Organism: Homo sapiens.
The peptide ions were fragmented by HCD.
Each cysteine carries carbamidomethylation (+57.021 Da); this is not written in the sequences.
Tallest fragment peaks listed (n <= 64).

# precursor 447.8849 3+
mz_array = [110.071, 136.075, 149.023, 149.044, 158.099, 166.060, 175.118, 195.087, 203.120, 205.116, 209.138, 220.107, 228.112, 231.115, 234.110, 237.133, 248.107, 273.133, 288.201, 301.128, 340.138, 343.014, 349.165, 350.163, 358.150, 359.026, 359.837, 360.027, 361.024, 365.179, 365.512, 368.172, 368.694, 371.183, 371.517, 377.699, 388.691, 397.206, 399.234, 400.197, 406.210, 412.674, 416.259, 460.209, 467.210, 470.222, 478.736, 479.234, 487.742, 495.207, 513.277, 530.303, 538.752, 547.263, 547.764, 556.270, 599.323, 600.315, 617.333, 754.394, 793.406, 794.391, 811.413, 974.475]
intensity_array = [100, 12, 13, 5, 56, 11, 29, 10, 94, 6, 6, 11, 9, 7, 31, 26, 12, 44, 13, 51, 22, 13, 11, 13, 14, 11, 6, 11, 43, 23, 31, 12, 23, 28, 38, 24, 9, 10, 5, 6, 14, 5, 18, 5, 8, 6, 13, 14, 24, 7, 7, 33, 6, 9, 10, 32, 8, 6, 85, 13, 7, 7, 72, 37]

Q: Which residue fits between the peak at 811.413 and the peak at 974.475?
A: They sit 163.062 apart, and that matches tyrosine (Y) (residue mass 163.063).

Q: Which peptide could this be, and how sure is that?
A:
  MVHYGHSNQLR, 0.99

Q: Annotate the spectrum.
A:
imm. H 110.071
imm. Y 136.075
y1+ 175.118
internal GH 195.087
a2+ 203.120
internal VH-CO 209.138
b2+ 231.115
internal VH 237.133
internal HY-CO 273.133
y2+ 288.201
internal HY 301.128
b3-H2O+ 350.163
internal HYG 358.150
b3+ 368.172
y6-H2O++ 368.694
y9+++ 371.183
y9+++ isotope 371.517
y6++ 377.699
y7-H2O++ 397.206
y3-NH3+ 399.234
internal VHY 400.197
y7++ 406.210
y3+ 416.259
y8-H2O++ 478.736
y8-H2O++ isotope 479.234
y8++ 487.742
internal HYGH 495.207
y4-NH3+ 513.277
y4+ 530.303
y9-H2O++ 547.263
y9-H2O++ isotope 547.764
y9++ 556.270
y5-H2O+ 599.323
y5+ 617.333
y6+ 754.394
y7-H2O+ 793.406
y7-NH3+ 794.391
y7+ 811.413
y8+ 974.475